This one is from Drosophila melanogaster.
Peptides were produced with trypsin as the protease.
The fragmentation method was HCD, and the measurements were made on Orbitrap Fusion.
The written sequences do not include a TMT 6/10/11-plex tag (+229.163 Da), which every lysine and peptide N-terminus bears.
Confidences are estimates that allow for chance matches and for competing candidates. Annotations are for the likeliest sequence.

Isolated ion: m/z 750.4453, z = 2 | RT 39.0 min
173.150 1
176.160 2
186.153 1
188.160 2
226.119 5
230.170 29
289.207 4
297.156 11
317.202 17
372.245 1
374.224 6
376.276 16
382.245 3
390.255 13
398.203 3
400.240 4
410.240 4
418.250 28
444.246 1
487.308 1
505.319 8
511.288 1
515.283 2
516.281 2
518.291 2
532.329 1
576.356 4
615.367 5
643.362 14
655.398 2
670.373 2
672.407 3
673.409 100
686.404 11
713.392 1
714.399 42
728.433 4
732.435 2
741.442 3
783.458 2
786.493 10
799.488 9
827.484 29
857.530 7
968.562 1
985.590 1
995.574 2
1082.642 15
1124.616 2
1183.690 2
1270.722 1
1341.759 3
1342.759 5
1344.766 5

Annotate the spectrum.
376.276 is y1, 505.319 is y2, 576.356 is y3, 673.409 is y4, 786.493 is y5, 857.530 is y6, 985.590 is y7, 1082.642 is y8, 1183.690 is y9, 317.202 is b1, 418.250 is b2, 643.362 is b4, 714.399 is b5, 827.484 is b6, 995.574 is b8, 1124.616 is b9, 655.398 is y4-H2O, 968.562 is y7-NH3, 400.240 is b2-H2O, 289.207 is a1, 390.255 is a2, 487.308 is a3, 615.367 is a4, 686.404 is a5, 799.488 is a6, 741.442 is precursor-H2O(2+), 226.119 is int(PQ), 297.156 is int(PQA), 398.203 is int(TPQA), 410.240 is int(PQAI), 230.170 is intact tag

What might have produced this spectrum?
STPQAIPAEK [high]

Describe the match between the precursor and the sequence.
The m/z calculates to 750.4453, so the error is 0.0 ppm.

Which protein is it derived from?
HL01062p (nebu, Q9VU17), residues 530 to 539.

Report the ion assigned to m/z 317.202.
The peak at m/z 317.202 comes from b1, that is, the first residue (S), charge 1+.